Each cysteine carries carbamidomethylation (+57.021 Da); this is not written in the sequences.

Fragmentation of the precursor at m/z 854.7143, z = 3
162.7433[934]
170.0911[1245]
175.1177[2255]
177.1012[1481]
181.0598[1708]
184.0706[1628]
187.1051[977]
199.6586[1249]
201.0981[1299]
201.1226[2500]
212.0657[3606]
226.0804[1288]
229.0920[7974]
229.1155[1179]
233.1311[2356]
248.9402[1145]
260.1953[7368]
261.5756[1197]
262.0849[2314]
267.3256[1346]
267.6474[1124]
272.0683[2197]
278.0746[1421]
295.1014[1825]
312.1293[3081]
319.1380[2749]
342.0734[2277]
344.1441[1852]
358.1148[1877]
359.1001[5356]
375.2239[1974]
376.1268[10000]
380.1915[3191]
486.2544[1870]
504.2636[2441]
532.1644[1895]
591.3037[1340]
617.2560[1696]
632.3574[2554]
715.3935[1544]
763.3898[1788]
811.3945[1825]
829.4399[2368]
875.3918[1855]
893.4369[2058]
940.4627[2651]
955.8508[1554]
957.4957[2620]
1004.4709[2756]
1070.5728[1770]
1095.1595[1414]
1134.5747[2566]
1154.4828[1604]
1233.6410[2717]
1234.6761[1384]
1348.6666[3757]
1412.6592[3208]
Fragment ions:
- a2, 201.0981
- internal-DI-CO, 201.1226
- b2-NH3, 212.0657
- b2, 229.0920
- internal-DI, 229.1155
- y2, 260.1953
- internal-NM(ox), 262.0849
- b3-CH4SO, 312.1293
- internal-NGF, 319.1380
- internal-DDI, 344.1441
- b3-H2O, 358.1148
- b3-NH3, 359.1001
- y3, 375.2239
- b3, 376.1268
- y4-H2O, 486.2544
- y4, 504.2636
- y5, 632.3574
- y6-CH4SO, 715.3935
- y7-CH4SO, 829.4399
- y7, 893.4369
- y8-CH4SO, 957.4957
- y8-NH3, 1004.4709
- y9-CH4SO, 1070.5728
- y9, 1134.5747
- y10-CH4SO, 1233.6410
- y11-CH4SO, 1348.6666
- y11, 1412.6592
Sequence: NNM(ox)INGFDDIDYLQNM(ox)KEDIK
How sure: 99%
Modifications: oxidation on M3 and oxidation on M16 | Molecular formula: C108H168N28O40S2 | Calculated monoisotopic mass: 2561.1414 Da | Error: -7.9 ppm | Share of listed intensity explained: 63% | Protein match: 3-isopropylmalate dehydratase small subunit (Fjoh_1306, A5FKC5)

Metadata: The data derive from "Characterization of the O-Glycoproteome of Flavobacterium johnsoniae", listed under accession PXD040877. Organism: Flavobacterium johnsoniae UW101. The sample: strain: UW101; material: soluble fraction; extract: SDS-PAGE gel bands, trypsin digest. Digest: trypsin. For these measurements the instrument was Orbitrap Fusion Lumos.